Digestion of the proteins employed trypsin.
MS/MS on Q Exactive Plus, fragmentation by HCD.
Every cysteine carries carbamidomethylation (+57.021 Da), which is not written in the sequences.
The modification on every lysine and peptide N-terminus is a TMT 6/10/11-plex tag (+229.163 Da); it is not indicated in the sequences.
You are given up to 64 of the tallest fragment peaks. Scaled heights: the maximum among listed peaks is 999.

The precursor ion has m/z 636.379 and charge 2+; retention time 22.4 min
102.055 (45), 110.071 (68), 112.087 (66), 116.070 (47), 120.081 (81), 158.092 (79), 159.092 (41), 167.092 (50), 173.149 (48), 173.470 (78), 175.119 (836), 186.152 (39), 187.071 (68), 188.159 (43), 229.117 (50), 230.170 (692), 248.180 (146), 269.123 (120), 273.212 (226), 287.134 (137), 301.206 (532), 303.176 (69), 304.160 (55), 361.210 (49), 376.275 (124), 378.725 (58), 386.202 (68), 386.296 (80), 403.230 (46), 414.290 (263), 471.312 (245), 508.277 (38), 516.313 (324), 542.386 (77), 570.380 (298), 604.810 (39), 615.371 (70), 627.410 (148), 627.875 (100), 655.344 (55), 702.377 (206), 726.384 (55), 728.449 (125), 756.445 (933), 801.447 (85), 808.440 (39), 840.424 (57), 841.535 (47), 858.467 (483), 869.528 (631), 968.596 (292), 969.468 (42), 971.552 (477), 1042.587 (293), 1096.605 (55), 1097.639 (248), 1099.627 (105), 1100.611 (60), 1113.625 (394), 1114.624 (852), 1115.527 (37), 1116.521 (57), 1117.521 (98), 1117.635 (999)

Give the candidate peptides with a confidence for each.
{"ALGVGELVER": "99%"}

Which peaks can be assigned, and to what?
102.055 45 immonium E
110.071 68 ?
112.087 66 immonium R-NH3
116.070 47 ?
120.081 81 ?
158.092 79 y1-NH3
159.092 41 ?
167.092 50 ?
173.149 48 ?
173.470 78 ?
175.119 836 y1
186.152 39 ?
187.071 68 int(GE)
188.159 43 ?
229.117 50 int(VE)
230.170 692 tag ion
248.180 146 ?
269.123 120 ?
273.212 226 a1
287.134 137 y2-NH3
301.206 532 b1
303.176 69 ?
304.160 55 y2
361.210 49 ?
376.275 124 ?
378.725 58 ?
386.202 68 y3-NH3
386.296 80 a2
403.230 46 y3
414.290 263 b2
471.312 245 b3
508.277 38 ?
516.313 324 y4
542.386 77 a4
570.380 298 b4
604.810 39 ?
615.371 70 ?
627.410 148 ?
627.875 100 ?
655.344 55 ?
702.377 206 y6
726.384 55 ?
728.449 125 a6
756.445 933 b6
801.447 85 y7
808.440 39 ?
840.424 57 ?
841.535 47 a7
858.467 483 y8
869.528 631 b7
968.596 292 b8
969.468 42 ?
971.552 477 y9
1042.587 293 ?
1096.605 55 ?
1097.639 248 b9
1099.627 105 ?
1100.611 60 ?
1113.625 394 ?
1114.624 852 ?
1115.527 37 ?
1116.521 57 ?
1117.521 98 ?
1117.635 999 ?

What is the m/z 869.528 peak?
The peak at m/z 869.528 comes from b7, that is, the first 7 residues (ALGVGEL), charge 1+.

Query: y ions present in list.
y1, y2, y3, y4, y6, y7, y8 and y9.

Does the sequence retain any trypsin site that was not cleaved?
No, none.